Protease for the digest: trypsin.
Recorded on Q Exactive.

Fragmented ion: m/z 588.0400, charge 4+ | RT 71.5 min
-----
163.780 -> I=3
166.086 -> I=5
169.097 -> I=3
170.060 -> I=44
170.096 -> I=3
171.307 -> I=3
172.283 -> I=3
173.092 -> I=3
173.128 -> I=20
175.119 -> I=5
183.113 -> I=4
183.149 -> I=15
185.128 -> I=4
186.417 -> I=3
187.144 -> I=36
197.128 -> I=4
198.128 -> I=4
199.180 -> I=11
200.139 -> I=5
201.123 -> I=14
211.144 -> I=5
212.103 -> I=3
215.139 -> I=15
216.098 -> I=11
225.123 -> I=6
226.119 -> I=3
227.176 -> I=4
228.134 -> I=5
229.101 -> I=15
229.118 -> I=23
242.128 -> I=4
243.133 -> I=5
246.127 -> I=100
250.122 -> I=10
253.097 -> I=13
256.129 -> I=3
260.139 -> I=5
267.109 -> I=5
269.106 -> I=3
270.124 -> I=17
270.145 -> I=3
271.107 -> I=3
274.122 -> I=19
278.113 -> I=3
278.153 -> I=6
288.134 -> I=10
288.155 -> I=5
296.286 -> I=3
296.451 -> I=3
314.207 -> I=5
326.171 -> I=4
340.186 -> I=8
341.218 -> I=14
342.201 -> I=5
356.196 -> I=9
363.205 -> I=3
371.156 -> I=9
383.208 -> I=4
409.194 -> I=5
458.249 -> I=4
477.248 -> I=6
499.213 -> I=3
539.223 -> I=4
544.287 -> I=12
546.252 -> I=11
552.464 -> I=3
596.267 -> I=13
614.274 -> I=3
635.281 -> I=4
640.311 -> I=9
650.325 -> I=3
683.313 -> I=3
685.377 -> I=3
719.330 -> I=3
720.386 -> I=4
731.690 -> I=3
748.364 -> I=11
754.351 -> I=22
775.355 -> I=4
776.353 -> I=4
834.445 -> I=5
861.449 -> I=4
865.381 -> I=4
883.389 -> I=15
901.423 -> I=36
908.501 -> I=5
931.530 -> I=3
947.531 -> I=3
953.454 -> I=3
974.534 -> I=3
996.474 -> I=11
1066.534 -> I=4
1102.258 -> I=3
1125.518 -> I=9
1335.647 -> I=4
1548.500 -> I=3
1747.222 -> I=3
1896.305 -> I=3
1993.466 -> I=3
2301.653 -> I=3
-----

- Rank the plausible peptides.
  WTLPGTDKDPIEIEAHHMMK
Reliability: 99%

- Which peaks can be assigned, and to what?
  a2 260.139 | b2-18 270.124 | y2 278.153 | b2 288.134 | b3-18 383.208 | y3 409.194 | y4 546.252 | y5 683.313 | y6 754.351 | y7-18 865.381 | y7 883.389 | y8 996.474 | y9 1125.518 | y11 1335.647